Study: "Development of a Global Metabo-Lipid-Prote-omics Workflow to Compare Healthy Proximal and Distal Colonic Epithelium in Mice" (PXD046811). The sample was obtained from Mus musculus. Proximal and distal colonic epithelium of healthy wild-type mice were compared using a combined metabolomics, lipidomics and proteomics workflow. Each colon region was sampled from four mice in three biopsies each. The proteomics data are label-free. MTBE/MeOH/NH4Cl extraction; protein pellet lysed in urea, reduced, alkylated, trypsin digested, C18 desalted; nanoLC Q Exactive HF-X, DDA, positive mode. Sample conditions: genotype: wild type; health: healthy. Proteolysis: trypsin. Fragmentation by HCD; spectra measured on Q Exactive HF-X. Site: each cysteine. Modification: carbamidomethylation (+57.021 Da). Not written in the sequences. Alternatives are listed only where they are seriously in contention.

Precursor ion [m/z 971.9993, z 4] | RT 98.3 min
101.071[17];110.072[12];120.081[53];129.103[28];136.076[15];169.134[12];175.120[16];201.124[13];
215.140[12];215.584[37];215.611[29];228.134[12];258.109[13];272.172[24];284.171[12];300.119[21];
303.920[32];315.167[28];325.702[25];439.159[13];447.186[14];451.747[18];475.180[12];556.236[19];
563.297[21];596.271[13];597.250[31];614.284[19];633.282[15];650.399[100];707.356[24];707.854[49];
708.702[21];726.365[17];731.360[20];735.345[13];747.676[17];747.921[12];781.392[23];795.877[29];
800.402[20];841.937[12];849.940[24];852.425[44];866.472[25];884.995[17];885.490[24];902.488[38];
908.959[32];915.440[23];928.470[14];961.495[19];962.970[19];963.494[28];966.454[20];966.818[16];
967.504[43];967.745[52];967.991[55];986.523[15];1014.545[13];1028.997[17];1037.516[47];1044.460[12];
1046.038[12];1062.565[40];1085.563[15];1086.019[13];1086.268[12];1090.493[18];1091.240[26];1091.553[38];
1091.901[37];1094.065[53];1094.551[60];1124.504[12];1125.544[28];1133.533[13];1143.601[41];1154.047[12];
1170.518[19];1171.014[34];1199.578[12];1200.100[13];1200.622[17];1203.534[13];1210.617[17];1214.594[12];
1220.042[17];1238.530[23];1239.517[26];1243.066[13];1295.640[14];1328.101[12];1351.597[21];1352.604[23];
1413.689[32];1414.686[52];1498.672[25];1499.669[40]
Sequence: QELNEPPKQSTSFLVLQEILESDGKGDPNKPSGFR (confidence 90%)
Molecular formula: C170H270N46O58
Calculated monoisotopic mass: 3883.9592 Da
Precursor mass error: +2.3 ppm
Cleavages seen: 12 of 34
Protein match: PDZ and LIM domain protein 1 (Pdlim1, O70400)
Taxon: Mus musculus
Observed mass: 3883.968 Da
Marked peaks: 967.991: precursor-17(4+)+i, 120.081: imm(F), 1094.065: y20(2+), 967.745: precursor-17(4+), 1037.516: y19(2+), 852.425: y16(2+), 967.504: precursor-18(4+), 1143.601: y21(2+), 902.488: y8, 908.959: y17(2+), 597.250: b5-17, 795.877: y15(2+), 1091.240: y30(3+), 849.940: b15(2+), 563.297: y5, 800.402: b14(2+), 731.360: y14(2+), 614.284: b5, 451.747: y8(2+), 101.071: a1, 1028.997: y19-17(2+), 175.120: y1, 735.345: b13-17(2+), 596.271: b5-18, 258.109: b2